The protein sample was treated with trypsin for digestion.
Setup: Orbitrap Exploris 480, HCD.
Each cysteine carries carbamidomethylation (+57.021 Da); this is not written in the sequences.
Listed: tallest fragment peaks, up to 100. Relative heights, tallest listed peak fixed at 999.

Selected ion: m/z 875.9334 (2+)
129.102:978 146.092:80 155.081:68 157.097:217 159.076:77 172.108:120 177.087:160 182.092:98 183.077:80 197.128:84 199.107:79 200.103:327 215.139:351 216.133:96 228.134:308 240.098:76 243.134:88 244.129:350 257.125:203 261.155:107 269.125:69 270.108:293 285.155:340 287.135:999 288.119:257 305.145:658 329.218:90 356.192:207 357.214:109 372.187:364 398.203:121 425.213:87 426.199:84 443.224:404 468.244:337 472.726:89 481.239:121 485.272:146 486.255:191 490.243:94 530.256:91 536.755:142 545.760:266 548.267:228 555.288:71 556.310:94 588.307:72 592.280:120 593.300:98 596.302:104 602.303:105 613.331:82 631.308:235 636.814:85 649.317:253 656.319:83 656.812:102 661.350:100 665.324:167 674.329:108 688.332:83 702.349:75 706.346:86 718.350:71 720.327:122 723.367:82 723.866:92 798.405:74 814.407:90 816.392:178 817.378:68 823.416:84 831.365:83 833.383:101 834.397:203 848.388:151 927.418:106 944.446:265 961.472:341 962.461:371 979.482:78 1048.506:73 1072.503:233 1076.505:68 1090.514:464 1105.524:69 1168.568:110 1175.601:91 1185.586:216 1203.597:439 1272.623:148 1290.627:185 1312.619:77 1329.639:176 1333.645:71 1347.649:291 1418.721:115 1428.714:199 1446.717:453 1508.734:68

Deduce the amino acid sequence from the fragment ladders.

A precursor at m/z 875.9334 with charge 2+ means a neutral mass of 1749.852 Da.

y ladder, starting at 19.018 for water plus a proton, read from the C-terminus:
y2 177.087: +158.069 = perhaps A + S, or G + T (order unknown)
y3 305.145: +128.058 = Q
y? 548.267: +243.122 = perhaps D + K, or R + S (order unknown)
y? 661.350: +113.083 = L/I
y? 1508.734: +847.384 = an unassigned stretch
Spacing between the final y ion and MH+: 242.13 = perhaps E + L/I, or K + N (order unknown)

b series from the N-terminal end, starting value H+ (1.007):
b2 243.134: +242.127 = perhaps E + L/I, or K + N (order unknown)
b4 486.255: +243.121 = perhaps D + K, or R + S (order unknown)
b5 649.317: +163.062 = Y
b6 706.346: +57.029 = G
b7 834.397: +128.051 = Q
b8 962.461: +128.064 = Q
b9 1090.514: +128.053 = Q
b10 1203.597: +113.083 = L/I
b11 1290.627: +87.030 = S
b12 1347.649: +57.022 = G
b13 1446.717: +99.068 = V
Between the last b ion and the whole peptide (MH+ - H2O): 286.13 = an unassigned stretch

Result: <gap 242.127><gap 243.121>YGQQQLSGVQ<gap 158.069>, incomplete where a mass is shown. Read L as L or I.

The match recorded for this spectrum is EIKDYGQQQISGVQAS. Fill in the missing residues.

The gap of 242.127 is EI, calculated 242.127.
The gap of 243.121 is KD, calculated 243.122.
The gap of 158.069 is AS, calculated 158.069.
Total: 1749.853 Da calculated, 1749.852 Da from the precursor.

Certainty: high
Assigned peaks:
- 129.102: internal GV-CO
- 157.097: internal GV
- 159.076: y(2)-H2O
- 172.108: internal QA-CO
- 177.087: y(2)
- 200.103: internal QA
- 215.139: a(2)
- 216.133: internal KD-CO
- 228.134: internal VQ
- 243.134: b(2)
- 244.129: internal KD
- 257.125: internal QQ
- 285.155: internal GVQ
- 287.135: y(3)-H2O
- 288.119: y(3)-NH3
- 305.145: y(3)
- 356.192: internal GVQA
- 357.214: internal IKD
- 372.187: internal SGVQ
- 443.224: y(5)-H2O
- 468.244: b(4)-H2O
- 472.726: b(8)-H2O++
- 486.255: b(4)
- 530.256: y(6)-H2O
- 536.755: b(9)-H2O++
- 545.760: b(9)++
- 548.267: y(6)
- 593.300: b(10)-H2O++
- 602.303: b(10)++
- 631.308: b(5)-H2O
- 636.814: b(11)-H2O++
- 649.317: b(5)
- 661.350: y(7)
- 665.324: b(12)-H2O++
- 674.329: b(12)++
- 688.332: b(6)-H2O
- 706.346: b(6)
- 723.866: b(13)++
- 814.407: b(15)-H2O++
- 816.392: b(7)-H2O
- 817.378: b(7)-NH3
- 823.416: b(15)++
- 834.397: b(7)
- 944.446: b(8)-H2O
- 962.461: b(8)
- 1072.503: b(9)-H2O
- 1090.514: b(9)
- 1175.601: a(10)
- 1185.586: b(10)-H2O
- 1203.597: b(10)
- 1272.623: b(11)-H2O
- 1290.627: b(11)
- 1329.639: b(12)-H2O
- 1347.649: b(12)
- 1418.721: a(13)
- 1428.714: b(13)-H2O
- 1446.717: b(13)
- 1508.734: y(14)